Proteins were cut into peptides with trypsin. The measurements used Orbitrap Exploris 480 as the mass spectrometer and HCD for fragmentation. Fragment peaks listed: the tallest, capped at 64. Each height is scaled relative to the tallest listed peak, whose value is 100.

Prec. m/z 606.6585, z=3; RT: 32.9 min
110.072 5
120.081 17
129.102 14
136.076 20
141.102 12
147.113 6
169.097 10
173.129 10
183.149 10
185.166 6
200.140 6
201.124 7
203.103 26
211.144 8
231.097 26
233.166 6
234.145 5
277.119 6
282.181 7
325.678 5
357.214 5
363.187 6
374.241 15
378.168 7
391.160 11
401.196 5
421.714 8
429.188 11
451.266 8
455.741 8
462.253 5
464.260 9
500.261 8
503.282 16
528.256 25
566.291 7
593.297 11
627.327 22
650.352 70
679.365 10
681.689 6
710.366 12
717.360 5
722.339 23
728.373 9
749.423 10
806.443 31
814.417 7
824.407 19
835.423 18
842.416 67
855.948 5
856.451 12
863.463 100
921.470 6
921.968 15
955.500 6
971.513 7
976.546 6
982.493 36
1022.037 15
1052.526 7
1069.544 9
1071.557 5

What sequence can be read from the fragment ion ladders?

Precursor: m/z 606.6585; charge: 3+; neutral mass: 1816.954 Da.

y ions: C-terminus first, starting mass water plus a proton (19.018):
y1 147.113: +128.095 = K
y3 374.241: +227.128 = a gap that may be A + R, or L/I + N, or Q + V (this step gives no order)
y4 503.282: +129.041 = E
y5 650.352: +147.070 = F
y6 749.423: +99.071 = V
y7 806.443: +57.020 = G
y8 863.463: +57.020 = G
y9 976.546: +113.083 = L/I
MH+ exceeds the last y ion by 841.41, corresponding to residues left unassigned

b series, reading in from the N-terminus, initial value a proton (1.007):
b 429.188: +428.181 = residues left unassigned
b 528.256: +99.068 = V
b 627.327: +99.071 = V
b 728.373: +101.046 = T
b 842.416: +114.043 = N
b 955.500: +113.084 = L/I
b 1069.544: +114.044 = tentatively N, or G + G

Together the steps give [428.181 Da]VVTNLGGVFE[227.128 Da]K, with each open stretch written as its mass. L = Leu or Ile.

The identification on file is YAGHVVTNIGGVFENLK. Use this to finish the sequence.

- YAGH: calculated 428.181, observed 428.181
- NL: calculated 227.127, observed 227.128
Total: 1816.947 Da calculated, 1816.954 Da from the precursor.

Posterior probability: 0.99
Ions assigned: 110.072 = immonium H; 120.081 = immonium F; 129.102 = y(1)-H2O; 136.076 = immonium Y; 147.113 = y(1); 173.129 = internal-VT-CO; 201.124 = internal-VT; 277.119 = internal-FE; 325.678 = y(5)++; 357.214 = y(3)-NH3; 374.241 = y(3); 391.160 = internal-FEN; 401.196 = a(4); 421.714 = b(8)++; 429.188 = b(4); 500.261 = a(5); 503.282 = y(4); 528.256 = b(5); 627.327 = b(6); 650.352 = y(5); 710.366 = b(7)-H2O; 728.373 = b(7); 749.423 = y(6); 806.443 = y(7); 814.417 = a(8); 824.407 = b(8)-H2O; 842.416 = b(8); 863.463 = y(8); 955.500 = b(9); 976.546 = y(9); 1052.526 = b(11)-NH3; 1069.544 = b(11)